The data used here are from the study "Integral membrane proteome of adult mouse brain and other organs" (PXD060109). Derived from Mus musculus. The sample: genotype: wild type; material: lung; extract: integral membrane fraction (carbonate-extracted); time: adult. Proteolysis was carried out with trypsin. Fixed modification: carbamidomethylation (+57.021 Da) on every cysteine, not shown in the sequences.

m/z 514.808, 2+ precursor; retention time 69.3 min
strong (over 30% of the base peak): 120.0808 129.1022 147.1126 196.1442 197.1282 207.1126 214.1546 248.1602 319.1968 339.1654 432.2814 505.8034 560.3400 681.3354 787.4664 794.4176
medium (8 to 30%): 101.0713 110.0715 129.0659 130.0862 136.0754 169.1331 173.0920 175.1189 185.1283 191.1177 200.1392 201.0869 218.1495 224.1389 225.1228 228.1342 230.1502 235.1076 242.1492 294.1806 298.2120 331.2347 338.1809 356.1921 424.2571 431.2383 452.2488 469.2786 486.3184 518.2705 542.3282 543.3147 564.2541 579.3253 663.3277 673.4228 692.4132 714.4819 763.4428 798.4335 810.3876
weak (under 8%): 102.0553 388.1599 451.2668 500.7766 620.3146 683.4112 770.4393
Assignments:
mz,ion
101.0713,a1
129.1022,y1-18
130.0862,y1-17
147.1126,y1
173.0920,int AT
185.1283,int LA
200.1392,int IN-28
214.1546,a2
224.1389,b2-18
225.1228,b2-17
228.1342,int IN
230.1502,y2-18
242.1492,b2
248.1602,y2
319.1968,y3
338.1809,b3-18
339.1654,b3-17
356.1921,b3
432.2814,y4
451.2668,b4-18
452.2488,b4-17
469.2786,b4
505.8034,parent-18^2
542.3282,y5-18
543.3147,y5-17
560.3400,y5
579.3253,b5-18
673.4228,y6
692.4132,b6-18
763.4428,b7-18
770.4393,y7-17
787.4664,y7
Assignment: QINIQLATK
Conf.: 0.99
Modified residues: none; Molecular formula: C45H81N13O14; Monoisotopic mass: 1027.6026 Da; Explained intensity: 55%; Bond coverage: 7 of 8; Organism: Mus musculus; Observed mass: 1027.601 Da